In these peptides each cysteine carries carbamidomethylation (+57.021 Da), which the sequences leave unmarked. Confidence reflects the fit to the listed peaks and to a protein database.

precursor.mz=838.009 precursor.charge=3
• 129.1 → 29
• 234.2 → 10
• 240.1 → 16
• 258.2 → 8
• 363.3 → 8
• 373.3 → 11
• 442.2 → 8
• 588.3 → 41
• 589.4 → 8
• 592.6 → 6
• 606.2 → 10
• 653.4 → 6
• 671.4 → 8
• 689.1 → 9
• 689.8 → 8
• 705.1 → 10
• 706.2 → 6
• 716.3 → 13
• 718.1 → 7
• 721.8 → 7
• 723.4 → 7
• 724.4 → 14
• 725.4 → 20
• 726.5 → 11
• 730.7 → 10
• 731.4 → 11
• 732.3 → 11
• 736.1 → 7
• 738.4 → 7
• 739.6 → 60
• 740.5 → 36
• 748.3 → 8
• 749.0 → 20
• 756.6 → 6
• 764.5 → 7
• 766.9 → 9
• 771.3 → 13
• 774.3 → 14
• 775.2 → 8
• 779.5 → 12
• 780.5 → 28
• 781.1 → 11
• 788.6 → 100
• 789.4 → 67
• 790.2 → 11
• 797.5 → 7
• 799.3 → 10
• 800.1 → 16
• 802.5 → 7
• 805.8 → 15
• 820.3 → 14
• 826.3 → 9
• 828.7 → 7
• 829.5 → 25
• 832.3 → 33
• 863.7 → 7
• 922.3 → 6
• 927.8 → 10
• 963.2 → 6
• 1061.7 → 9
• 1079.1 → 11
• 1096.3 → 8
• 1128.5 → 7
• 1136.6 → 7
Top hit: EKSSQES[+79.9663]GEETGSQENHPQESK
Assignment confidence: 40%
Other candidates: EKS[+79.9663]SQESGEETGSQENHPQESK [20%]; EKSSQESGEETGS[+79.9663]QENHPQESK [15%]; EKSSQESGEET[+79.9663]GSQENHPQESK [10%]
The site of the modification is ambiguous.
From protein: Secretogranin-1 (CHGB, P05060) | Measured neutral mass: 2511.005 Da
Ions assigned, taking the likeliest candidate: 788.6 = b15-H3PO4(2+) | 588.3 = y5 | 832.3 = precursor-H2O(3+) | 129.1 = y1-H2O | 725.4 = y6 | 240.1 = b2-H2O | 805.8 = precursor-H3PO4(3+) | 726.5 = y6 iso1 | 1079.1 = y20-H3PO4(2+) | 234.2 = y2 | 589.4 = y5 iso1 | 671.4 = y12(2+) or b6-H2O | 258.2 = b2 | 863.7 = y16-H3PO4(2+) | 736.1 = y13(2+)

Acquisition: In terms of species, the sample is from Homo sapiens. Recorded for this sample: material: fresh frozen brain tissue; clinical group: normal brain. Acquired on Orbitrap Fusion Lumos. Fragment masses are of low resolution, good to about 0.5 m/z.